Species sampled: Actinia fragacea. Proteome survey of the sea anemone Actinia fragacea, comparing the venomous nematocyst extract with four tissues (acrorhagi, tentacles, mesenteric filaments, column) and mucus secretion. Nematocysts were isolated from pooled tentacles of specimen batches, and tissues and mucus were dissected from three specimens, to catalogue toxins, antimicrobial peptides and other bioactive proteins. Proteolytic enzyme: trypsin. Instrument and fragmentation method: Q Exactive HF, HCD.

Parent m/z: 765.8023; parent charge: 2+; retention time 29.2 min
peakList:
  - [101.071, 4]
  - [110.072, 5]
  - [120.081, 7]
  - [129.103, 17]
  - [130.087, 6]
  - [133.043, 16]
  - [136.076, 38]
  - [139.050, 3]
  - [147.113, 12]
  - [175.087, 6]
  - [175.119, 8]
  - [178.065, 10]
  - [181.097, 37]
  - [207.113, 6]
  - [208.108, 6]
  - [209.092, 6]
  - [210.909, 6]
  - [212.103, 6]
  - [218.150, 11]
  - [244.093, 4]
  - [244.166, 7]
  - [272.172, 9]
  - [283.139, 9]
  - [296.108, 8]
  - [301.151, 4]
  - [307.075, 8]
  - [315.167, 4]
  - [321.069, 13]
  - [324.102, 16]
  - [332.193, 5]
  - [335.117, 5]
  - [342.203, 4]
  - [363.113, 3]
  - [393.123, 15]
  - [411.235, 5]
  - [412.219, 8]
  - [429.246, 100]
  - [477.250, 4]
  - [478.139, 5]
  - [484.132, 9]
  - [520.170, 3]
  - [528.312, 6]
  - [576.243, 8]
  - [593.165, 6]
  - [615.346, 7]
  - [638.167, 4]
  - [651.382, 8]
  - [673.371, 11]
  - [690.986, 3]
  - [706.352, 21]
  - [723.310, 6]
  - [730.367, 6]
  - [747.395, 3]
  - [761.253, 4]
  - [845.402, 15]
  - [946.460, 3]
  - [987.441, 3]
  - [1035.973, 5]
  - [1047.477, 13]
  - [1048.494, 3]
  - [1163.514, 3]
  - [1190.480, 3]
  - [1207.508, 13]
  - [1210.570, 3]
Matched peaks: 147.11 (y1 +K) | 218.15 (y2 +A) | 332.19 (y3 +N) | 429.25 (y4 +P) | 528.31 (y5 +V) | 615.35 (y6 +S) | 730.37 (y7 +D) | 845.40 (y8 +D) | 1047.48 (y9 +W(+15.99)) | 1207.51 (y10 +C(+57.02)) | 324.10 (b2 +YC(+57.02)) | 484.13 (b3 +C(+57.02)) | 129.10 (y1-H2O) | 130.09 (y1-NH3) | 315.17 (y3-NH3) | 411.24 (y4-H2O) | 412.22 (y4-NH3) | 1190.48 (y10-NH3) | 296.11 (a2) | 212.10 (internal PN) | 283.14 (internal PNA) | 321.07 (internal C(+57.02)C(+57.02)) | 335.12 (internal C(+57.02)W(+15.99)-CO) | 363.11 (internal C(+57.02)W(+15.99)) | 478.14 (internal C(+57.02)W(+15.99)D) | 520.17 (internal W(+15.99)DDS) | 593.17 (internal C(+57.02)W(+15.99)DD) | 638.17 (internal C(+57.02)C(+57.02)W(+15.99)D) | 133.04 (immonium C(cam)) | 136.08 (immonium Y)
Rank 1: YC(+57.02)C(+57.02)W(+15.99)DDSVPNAK
Probability: 90%
Other contenders: none in contention
PTMs: carbamidomethylation on C2, carbamidomethylation on C3 and oxidation on W4 | Calculated mass: 1529.5915 Da | Error: -1.0 ppm | Share of listed intensity explained: 61% | Backbone bonds with an ion: 10 of 11 | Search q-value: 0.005 | Precursor neutral mass: 1529.590 Da | Order taken from the database: Y1-C2